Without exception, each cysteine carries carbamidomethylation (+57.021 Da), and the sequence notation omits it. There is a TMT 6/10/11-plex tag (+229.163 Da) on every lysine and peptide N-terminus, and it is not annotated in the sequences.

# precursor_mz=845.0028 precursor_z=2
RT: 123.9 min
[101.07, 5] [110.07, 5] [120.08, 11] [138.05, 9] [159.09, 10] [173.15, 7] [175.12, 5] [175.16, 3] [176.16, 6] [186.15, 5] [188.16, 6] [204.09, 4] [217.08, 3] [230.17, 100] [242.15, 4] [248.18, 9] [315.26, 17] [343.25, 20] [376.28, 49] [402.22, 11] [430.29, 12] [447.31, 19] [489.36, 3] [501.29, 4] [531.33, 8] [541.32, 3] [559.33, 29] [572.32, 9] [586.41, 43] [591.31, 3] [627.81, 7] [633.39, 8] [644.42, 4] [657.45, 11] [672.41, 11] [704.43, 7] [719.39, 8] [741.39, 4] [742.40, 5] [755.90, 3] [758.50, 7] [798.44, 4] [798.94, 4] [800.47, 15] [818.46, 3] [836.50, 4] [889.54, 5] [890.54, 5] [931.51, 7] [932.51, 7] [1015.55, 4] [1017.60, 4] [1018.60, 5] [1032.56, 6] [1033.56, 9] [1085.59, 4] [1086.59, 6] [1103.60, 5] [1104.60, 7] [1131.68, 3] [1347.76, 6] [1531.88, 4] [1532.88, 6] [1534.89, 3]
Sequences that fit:
#1 ISEIQMTAPLK [99%]
Mods: only the fixed ones
Calculated mass: 1687.9948 Da
Precursor mass error: -2.2 ppm
Intensity explained: 63%
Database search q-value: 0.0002
Measured neutral mass: 1687.991 Da
Order not fixed by the main ion series: none
Annotation: imm Q at 101.07 | internal-SE at 217.08 | cleaved tag at 230.17 | internal-IQ at 242.15 | a1 at 315.26 | b1 at 343.25 | y1 at 376.28 | b2 at 430.29 | y2 at 489.36 | a3 at 531.33 | b3-H2O at 541.32 | b3 at 559.33 | y3 at 586.41 | a4 at 644.42 | y4 at 657.45 | b4 at 672.41 | y5 at 758.50 | b5 at 800.47 | y6 at 889.54 | y6 isotope at 890.54 | b6 at 931.51 | b6 isotope at 932.51 | y7 at 1017.60 | y7 isotope at 1018.60 | b7 at 1032.56 | b8-H2O at 1085.59 | b8 at 1103.60

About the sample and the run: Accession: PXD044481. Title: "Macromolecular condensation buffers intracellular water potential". organism=Mus musculus. Conditions of this sample: material: primary lung fibroblasts; tmt channels: control, hypoosmotic, hyperosmotic, low temperature, high temperature (duplicates) mixed in one run. Proteolytic enzyme: trypsin. The peptide ions were fragmented by HCD; the mass spectrometer was Q Exactive.